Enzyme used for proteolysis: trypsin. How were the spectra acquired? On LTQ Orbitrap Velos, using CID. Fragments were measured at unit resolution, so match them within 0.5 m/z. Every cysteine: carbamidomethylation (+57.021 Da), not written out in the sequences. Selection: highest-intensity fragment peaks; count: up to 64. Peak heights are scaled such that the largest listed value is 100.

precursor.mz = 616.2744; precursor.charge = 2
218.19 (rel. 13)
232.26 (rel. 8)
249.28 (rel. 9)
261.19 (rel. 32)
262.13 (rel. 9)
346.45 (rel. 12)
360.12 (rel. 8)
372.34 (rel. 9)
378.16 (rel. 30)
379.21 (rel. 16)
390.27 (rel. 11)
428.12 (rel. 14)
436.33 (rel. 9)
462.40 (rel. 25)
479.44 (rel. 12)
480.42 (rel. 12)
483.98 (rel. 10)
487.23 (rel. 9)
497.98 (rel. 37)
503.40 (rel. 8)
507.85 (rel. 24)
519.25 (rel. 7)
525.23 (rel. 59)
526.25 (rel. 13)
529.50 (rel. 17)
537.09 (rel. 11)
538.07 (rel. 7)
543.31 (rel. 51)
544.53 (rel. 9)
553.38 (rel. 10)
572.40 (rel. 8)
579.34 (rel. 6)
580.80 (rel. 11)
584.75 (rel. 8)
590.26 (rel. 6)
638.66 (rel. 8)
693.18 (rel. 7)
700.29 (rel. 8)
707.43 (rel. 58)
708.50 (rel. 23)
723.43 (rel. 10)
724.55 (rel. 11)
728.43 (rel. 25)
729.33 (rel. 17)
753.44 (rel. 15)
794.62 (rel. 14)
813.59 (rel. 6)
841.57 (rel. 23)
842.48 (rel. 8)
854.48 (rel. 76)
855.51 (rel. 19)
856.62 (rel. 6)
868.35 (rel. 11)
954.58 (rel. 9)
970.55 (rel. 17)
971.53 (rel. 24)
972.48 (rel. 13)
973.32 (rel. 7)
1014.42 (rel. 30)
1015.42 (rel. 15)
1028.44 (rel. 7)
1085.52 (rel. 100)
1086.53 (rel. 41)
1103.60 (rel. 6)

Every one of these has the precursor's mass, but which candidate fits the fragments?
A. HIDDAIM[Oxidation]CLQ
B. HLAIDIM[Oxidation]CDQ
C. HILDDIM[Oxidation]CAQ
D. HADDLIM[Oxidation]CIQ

Option C, HILDDIM[Oxidation]CAQ. Tally of matched b and y ions: 3 for A, 4 for B, 14 for C and 3 for D.

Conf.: firm, 99%
Ions assigned:
218.19,y2
360.12,y3-H2O
378.16,y3
479.44,b4
525.23,y4
526.25,y4 isotope
543.31,b9 2+
707.43,b6
708.50,b6 isotope
753.44,y6
854.48,b7
855.51,b7 isotope
868.35,y7
1014.42,b8
1015.42,b8 isotope
1085.52,b9
1086.53,b9 isotope